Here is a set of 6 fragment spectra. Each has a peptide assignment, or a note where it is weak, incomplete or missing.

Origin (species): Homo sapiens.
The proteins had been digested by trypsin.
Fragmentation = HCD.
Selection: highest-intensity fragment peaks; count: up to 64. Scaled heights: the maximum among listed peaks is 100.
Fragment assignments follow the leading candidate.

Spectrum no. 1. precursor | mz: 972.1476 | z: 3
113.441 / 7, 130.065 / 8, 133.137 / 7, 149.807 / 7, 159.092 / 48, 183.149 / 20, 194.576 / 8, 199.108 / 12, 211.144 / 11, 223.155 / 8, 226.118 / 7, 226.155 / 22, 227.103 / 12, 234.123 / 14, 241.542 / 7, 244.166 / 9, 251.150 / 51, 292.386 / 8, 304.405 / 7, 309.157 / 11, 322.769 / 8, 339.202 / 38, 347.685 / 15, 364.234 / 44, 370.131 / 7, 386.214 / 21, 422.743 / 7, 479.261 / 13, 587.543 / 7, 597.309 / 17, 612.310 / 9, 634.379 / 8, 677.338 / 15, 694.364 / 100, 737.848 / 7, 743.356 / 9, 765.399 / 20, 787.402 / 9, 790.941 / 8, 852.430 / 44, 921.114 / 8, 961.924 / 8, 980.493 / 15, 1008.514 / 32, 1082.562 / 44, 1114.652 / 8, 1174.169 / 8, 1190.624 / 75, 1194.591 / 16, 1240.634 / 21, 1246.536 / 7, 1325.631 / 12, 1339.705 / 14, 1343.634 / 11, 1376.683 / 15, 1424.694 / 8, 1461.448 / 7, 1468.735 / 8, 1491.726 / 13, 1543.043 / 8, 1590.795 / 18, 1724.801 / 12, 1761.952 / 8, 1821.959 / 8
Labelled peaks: 386.214 is y(3)+ +PNR | 597.309 is y(5)+ +PN | 694.364 is y(6)+ +P | 347.685 is y(6)++ | 765.399 is y(7)+ +A | 852.430 is y(8)+ +S | 980.493 is y(9)+ +Q | 1190.624 is y(11)+ +PL | 1376.683 is y(13)+ +GE | 1008.514 is b(10)+ | 1194.591 is b(11)+ +W | 1325.631 is b(12)+ +M | 1424.694 is b(13)+ +V | 1724.801 is b(16)+ +NGE | 677.338 is y(6)-NH3+ | 183.149 is internal PL-CO | 199.108 is internal PT | 211.144 is internal PL | 226.155 is internal PK | 227.103 is internal EP | 309.157 is internal PPN | 339.202 is internal PLQ | 612.310 is internal PTVQW | 743.356 is internal PTVQWM | 159.092 is imm. W
Putative peptide: AN[+0.9840]GNPKPTVQWMVNGEPLQSAPPNPNR (confidence 0.75); else ANGNPKPTVQ[+0.9840]WMVNGEPLQSAPPNPNR (confidence 0.10); else ANGN[+0.9840]PKPTVQWMVNGEPLQSAPPNPNR (confidence 0.10)
Too few site-determining ions to place the modification firmly.
Taxon: Homo sapiens

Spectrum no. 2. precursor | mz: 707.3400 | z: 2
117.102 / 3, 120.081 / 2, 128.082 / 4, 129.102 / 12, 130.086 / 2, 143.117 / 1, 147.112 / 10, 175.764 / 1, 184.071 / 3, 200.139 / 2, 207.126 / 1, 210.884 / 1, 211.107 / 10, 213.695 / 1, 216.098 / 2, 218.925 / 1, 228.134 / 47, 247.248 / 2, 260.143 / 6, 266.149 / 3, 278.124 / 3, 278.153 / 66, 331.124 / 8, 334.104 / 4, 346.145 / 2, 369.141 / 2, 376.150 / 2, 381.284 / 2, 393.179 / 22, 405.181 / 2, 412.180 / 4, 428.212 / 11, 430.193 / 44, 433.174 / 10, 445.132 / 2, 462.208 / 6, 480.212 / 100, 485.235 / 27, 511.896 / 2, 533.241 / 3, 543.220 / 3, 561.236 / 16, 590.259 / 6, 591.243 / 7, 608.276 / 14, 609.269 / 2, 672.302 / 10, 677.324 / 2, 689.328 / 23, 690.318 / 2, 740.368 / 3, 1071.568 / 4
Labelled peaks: 147.112 is y(1)+ +K | 278.153 is y(2)+ +M | 393.179 is y(3)+ +D | 480.212 is y(4)+ +S | 608.276 is y(5)+ +Q | 129.102 is y(1)-H2O+ | 130.086 is y(1)-NH3+ | 260.143 is y(2)-H2O+ | 376.150 is y(3)-NH3+ | 590.259 is y(5)-H2O+ | 591.243 is y(5)-NH3+ | 689.328 is b(6)-H2O+ | 200.139 is internal VQ-CO | 216.098 is internal QS | 228.134 is internal VQ | 331.124 is internal QSD | 334.104 is internal SDM | 430.193 is internal VQSD | 120.081 is imm. F
Putative peptide: [+43.0058]-KFADTTVQSDMK (confidence 0.90)
Formula: C59H96N16O22S
Theoretical neutral mass: 1412.6606 Da
Bonds covered: 5 of 11
Order not fixed by the main ion series: K1-V7

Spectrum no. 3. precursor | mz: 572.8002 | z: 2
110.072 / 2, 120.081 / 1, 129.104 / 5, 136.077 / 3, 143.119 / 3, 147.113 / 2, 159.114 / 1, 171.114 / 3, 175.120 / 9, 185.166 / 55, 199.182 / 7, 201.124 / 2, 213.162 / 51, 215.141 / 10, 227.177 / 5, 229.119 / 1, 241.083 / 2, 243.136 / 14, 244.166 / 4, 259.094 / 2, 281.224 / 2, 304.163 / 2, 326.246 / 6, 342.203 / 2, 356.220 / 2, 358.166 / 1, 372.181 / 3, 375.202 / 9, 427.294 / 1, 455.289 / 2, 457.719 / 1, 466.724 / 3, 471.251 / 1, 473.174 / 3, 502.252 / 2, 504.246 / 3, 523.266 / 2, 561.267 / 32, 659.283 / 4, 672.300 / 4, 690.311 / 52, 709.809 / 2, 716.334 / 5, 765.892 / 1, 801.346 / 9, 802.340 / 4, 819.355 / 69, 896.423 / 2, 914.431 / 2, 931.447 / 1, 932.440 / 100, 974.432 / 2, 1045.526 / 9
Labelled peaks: 175.120 is y(1)+ +R | 304.163 is y(2)+ +Q[+0.9840] | 375.202 is y(3)+ +A | 504.246 is y(4)+ +E | 561.267 is y(5)+ +G | 690.311 is y(6)+ +E | 819.355 is y(7)+ +E | 932.440 is y(8)+ +L | 466.724 is y(8)++ | 1045.526 is y(9)+ +L | 523.266 is y(9)++ | 213.162 is b(2)+ +VL | 326.246 is b(3)+ +L | 455.289 is b(4)+ +E | 672.300 is y(6)-H2O+ | 801.346 is y(7)-H2O+ | 914.431 is y(8)-H2O+ | 457.719 is y(8)-H2O++ | 185.166 is a(2)+ | 427.294 is a(4)+ | 199.182 is internal LL-CO | 215.141 is internal LE-CO | 227.177 is internal LL | 241.083 is internal EE-H2O | 243.136 is internal LE | 259.094 is internal EE | 356.220 is internal LLE | 372.181 is internal LEE
Putative peptide: VLLEEGEAQ[+0.9840]R (confidence 0.99)
Formula: C48H81N13O19
Theoretical neutral mass: 1143.5772 Da
Bonds covered: 9 of 9
Taxon: Homo sapiens
Order not fixed by the main ion series: none

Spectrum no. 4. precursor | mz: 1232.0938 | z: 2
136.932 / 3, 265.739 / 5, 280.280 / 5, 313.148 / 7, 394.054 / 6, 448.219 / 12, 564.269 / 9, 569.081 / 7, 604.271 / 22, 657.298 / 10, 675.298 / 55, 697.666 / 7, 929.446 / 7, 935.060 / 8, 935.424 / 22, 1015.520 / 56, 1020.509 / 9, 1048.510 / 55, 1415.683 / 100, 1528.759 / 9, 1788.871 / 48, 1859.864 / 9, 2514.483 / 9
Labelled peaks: 1015.520 is y(8)+ | 1415.683 is y(12)+ | 1528.759 is y(13)+ +I | 1788.871 is y(15)+ +PY | 313.148 is b(4)+ | 604.271 is b(6)+ +YQ | 675.298 is b(7)+ +A | 935.424 is b(9)+ +PY | 1048.510 is b(10)+ +I | 657.298 is b(7)-H2O+ | 1020.509 is a(10)+
Putative peptide: PASGYQAPYIPSTDPQDWLTQK (confidence 0.90)
Formula: C112H163N27O36
Theoretical neutral mass: 2462.1754 Da
Bonds covered: 6 of 21
Taxon: Homo sapiens
Order not fixed by the main ion series: P1-G4, Y5-Q6, P8-Y9, P11-D14, P15-K22

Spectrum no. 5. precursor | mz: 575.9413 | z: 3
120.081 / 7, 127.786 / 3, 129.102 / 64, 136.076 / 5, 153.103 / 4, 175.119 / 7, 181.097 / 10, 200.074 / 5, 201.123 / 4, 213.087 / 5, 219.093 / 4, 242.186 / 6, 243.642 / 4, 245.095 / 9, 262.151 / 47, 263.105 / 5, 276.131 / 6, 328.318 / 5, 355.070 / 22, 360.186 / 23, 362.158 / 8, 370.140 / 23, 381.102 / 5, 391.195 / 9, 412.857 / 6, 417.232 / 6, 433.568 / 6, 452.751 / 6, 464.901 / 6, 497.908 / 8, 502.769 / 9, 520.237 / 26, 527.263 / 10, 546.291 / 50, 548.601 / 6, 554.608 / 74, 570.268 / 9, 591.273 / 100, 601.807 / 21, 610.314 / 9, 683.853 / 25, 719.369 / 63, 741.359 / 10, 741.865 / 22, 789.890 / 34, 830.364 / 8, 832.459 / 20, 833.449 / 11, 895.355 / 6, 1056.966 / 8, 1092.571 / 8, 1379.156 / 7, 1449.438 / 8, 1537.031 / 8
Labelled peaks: 175.119 is y(1)+ +R | 262.151 is y(2)+ +S | 391.195 is y(3)+ +E | 520.237 is y(4)+ +E | 591.273 is y(5)+ +A | 719.369 is y(6)+ +K | 360.186 is y(6)++ | 832.459 is y(7)+ +L | 502.769 is y(9)++ +TA | 546.291 is y(10)++ +S | 610.314 is y(11)++ +Q | 683.853 is y(12)++ +F | 741.359 is y(13)++ +D | 789.890 is y(14)++ +P | 245.095 is b(2)+ +M[+15.9949]P | 601.807 is y(11)-NH3++ | 181.097 is b(2)-CH4SO+ | 830.364 is b(8)-CH4SO+ | 554.608 is precursor-CH4SO+++ | 570.268 is precursor-NH3+++ | 213.087 is internal PD | 242.186 is internal LK | 120.081 is imm. F
Putative peptide: M[+15.9949]PDFQSTALKAEESR (confidence 0.99)
Formula: C72H116N20O27S
Theoretical neutral mass: 1724.8039 Da
Bonds covered: 13 of 14
Taxon: Homo sapiens
Order not fixed by the main ion series: T7-A8

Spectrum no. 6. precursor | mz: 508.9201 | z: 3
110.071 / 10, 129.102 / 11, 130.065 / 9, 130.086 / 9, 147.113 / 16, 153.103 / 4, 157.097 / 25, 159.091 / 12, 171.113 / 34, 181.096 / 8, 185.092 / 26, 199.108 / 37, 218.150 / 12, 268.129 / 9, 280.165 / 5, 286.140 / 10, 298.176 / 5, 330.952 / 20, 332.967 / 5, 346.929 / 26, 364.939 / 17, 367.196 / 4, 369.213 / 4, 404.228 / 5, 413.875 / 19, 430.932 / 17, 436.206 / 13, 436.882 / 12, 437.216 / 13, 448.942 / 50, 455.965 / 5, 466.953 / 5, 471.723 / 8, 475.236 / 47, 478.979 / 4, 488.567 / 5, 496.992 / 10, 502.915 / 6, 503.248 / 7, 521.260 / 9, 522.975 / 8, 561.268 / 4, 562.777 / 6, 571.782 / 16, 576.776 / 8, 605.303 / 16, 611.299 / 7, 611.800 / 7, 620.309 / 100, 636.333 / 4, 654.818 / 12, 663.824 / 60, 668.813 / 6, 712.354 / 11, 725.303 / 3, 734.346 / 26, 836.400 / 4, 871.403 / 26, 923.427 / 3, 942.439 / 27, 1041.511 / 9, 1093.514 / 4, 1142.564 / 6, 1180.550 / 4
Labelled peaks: 147.113 is y(1)+ +K | 218.150 is y(2)+ +A | 404.228 is y(3)+ +W | 605.303 is y(5)+ +SN | 734.346 is y(6)+ +E | 871.403 is y(7)+ +H | 436.206 is y(7)++ | 942.439 is y(8)+ +A | 471.723 is y(8)++ | 1041.511 is y(9)+ +V | 521.260 is y(9)++ | 1142.564 is y(10)+ +T | 571.782 is y(10)++ | 620.309 is y(11)++ +P | 413.875 is y(11)+++ | 663.824 is y(12)++ +S | 712.354 is y(13)++ +P | 475.236 is y(13)+++ | 199.108 is b(2)+ +TP | 286.140 is b(3)+ +S | 561.268 is b(11)++ | 129.102 is y(1)-H2O+ | 130.086 is y(1)-NH3+ | 562.777 is y(10)-H2O++ | 611.299 is y(11)-H2O++ | 611.800 is y(11)-NH3++ | 654.818 is y(12)-H2O++ | 181.096 is b(2)-H2O+ | 268.129 is b(3)-H2O+ | 636.333 is b(7)-H2O+ | 171.113 is a(2)+ | 502.915 is precursor-H2O+++ | 503.248 is precursor-NH3+++ | 157.097 is internal PS-CO | 185.092 is internal PS | 280.165 is internal PTV-H2O | 298.176 is internal PTV | 369.213 is internal PTVA | 437.216 is internal VAHE | 110.071 is imm. H | 159.091 is imm. W
Putative peptide: TPSPTVAHESNWAK (confidence 0.99)
Formula: C67H101N19O22
Theoretical neutral mass: 1523.7369 Da
Bonds covered: 12 of 13
Taxon: Homo sapiens
Order not fixed by the main ion series: S10-N11